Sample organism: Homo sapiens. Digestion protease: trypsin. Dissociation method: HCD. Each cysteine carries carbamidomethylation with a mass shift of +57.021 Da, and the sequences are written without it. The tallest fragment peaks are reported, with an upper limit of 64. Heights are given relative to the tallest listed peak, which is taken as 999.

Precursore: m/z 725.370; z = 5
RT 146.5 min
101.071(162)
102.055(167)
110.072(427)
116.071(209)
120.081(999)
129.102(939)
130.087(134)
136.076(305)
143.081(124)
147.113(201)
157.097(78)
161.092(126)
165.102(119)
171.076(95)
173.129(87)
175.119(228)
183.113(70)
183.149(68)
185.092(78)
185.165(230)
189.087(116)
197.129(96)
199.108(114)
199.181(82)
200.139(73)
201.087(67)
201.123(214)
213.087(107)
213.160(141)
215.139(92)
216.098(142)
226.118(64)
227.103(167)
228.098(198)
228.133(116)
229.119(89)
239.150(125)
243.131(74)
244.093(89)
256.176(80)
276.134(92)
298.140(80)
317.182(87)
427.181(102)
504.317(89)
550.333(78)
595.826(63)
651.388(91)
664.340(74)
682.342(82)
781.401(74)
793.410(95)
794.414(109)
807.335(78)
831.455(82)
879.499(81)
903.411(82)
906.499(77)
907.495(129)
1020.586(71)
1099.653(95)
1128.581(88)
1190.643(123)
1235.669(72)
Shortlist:
1. STGVFQDEELLFSHKLQKDNDPDVDLFAGTKK with an M+1 precursor (low)
Fragment assignments:
| m/z | ion |
|---|---|
| 101.07 | imm Q |
| 102.06 | imm E |
| 110.07 | imm H |
| 120.08 | imm F |
| 129.10 | y1-H2O |
| 130.09 | y1-NH3 |
| 147.11 | y1 |
| 161.09 | a2 |
| 171.08 | b2-H2O |
| 189.09 | b2 |
| 228.10 | b3-H2O |
| 276.13 | int FAG |
| 427.18 | int DPDV |
| 504.32 | y5 |
| 595.83 | y11^2+ |
| 651.39 | y6 |
| 879.50 | y8 |
| 1128.58 | y20^2+ |
| 1190.64 | y11 |